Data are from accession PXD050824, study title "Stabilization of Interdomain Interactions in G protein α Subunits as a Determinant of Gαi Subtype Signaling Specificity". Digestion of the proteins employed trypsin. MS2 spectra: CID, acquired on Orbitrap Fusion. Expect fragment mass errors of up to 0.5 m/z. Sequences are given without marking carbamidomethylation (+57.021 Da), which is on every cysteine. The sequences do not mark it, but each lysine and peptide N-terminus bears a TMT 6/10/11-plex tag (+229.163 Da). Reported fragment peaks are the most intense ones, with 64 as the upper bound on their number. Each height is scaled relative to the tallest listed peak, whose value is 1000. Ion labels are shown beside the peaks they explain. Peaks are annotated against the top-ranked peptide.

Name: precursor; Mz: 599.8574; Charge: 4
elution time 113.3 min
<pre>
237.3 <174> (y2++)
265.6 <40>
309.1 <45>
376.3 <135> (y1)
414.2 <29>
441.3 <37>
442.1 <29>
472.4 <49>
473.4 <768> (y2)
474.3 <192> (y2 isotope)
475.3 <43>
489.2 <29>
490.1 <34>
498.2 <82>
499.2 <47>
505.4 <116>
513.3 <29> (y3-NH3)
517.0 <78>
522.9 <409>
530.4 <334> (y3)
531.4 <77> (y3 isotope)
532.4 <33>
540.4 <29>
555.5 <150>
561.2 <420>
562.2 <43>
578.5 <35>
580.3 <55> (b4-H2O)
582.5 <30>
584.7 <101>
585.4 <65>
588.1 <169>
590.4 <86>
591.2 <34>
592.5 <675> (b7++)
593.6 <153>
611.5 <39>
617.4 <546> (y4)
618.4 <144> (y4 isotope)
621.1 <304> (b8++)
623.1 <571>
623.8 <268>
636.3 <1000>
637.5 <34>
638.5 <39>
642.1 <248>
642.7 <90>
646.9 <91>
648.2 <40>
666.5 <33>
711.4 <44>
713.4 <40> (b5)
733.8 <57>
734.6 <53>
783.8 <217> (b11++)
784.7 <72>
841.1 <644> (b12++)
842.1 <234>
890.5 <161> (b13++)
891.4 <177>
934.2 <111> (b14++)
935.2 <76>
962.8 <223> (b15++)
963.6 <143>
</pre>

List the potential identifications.
- APSLDIKGPEVDVSGPK (0.99)

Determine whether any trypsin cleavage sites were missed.
It contains 1, located after K7.

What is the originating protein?
Neuroblast differentiation-associated protein AHNAK (AHNAK, Q09666), residues 3324 to 3340.